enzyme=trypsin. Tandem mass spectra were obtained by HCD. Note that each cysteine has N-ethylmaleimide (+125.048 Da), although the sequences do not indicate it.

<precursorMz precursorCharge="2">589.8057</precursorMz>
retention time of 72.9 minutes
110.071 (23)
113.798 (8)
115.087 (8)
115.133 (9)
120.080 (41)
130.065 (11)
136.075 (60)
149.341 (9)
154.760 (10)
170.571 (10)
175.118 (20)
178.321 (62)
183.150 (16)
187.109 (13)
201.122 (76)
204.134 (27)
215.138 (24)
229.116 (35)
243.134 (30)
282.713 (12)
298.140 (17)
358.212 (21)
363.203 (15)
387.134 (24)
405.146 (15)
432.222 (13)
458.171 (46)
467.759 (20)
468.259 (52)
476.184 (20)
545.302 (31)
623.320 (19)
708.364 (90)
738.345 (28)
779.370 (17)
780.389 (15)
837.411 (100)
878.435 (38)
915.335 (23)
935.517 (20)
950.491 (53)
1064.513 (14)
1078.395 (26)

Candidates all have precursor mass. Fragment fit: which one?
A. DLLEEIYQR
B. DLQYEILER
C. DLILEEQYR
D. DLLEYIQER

D - DLLEYIQER. Matched fragment ions of the b and y series: 5 for A, 3 for B, 5 for C and 7 for D.

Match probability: 99%
Identified fragments: 136.075: Y immonium, 175.118: y1, 201.122: a2, 229.116: b2, 432.222: y3, 545.302: y4, 708.364: y5, 837.411: y6, 950.491: y7